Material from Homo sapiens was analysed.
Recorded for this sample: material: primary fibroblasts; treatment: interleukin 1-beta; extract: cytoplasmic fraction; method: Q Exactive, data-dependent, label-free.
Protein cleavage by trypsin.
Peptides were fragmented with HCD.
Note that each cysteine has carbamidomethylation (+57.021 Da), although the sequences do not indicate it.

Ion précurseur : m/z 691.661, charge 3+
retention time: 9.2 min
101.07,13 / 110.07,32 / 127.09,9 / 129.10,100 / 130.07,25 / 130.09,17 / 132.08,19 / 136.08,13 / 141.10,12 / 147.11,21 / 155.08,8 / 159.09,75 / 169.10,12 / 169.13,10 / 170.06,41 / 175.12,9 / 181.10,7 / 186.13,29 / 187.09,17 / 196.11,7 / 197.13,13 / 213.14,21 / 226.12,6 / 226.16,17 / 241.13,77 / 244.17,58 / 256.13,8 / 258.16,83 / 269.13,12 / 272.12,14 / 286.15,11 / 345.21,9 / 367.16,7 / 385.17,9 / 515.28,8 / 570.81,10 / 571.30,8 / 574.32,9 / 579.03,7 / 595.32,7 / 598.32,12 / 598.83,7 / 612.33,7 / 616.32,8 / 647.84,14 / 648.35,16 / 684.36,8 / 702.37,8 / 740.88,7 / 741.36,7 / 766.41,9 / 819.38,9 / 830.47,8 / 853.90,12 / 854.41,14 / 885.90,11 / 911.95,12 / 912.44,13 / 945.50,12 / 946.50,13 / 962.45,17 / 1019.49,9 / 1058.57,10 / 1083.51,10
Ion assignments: 101.07 [Imm-Q]; 110.07 [Imm-H]; 129.10 [y1-18]; 130.09 [y1-17]; 147.11 [y1]; 159.09 [Imm-W]; 226.16 [y2-18]; 244.17 [y2]; 258.16 [a2]; 286.15 [b2]; 345.21 [y3]; 574.32 [y5]; 598.32 [y10(2+)]; 684.36 [y6-18]; 702.37 [y6]; 830.47 [y7]; 885.90 [y15-17(2+)]; 945.50 [y8]; 946.50 [y8 isotope]; 1058.57 [y9]
Peptide: WVQDSM[Oxidation]DHLDKQTQTPK
How sure: 99%
Mods: oxidation on M6
Elemental formula: C88H137N25O31S
Bond coverage: 10 of 16
Protein: C-C motif chemokine 2 (CCL2, P13500)
Measured neutral mass: 2071.961 Da
Residues the ladder does not order: W1-V2, Q3-D7, T13-Q14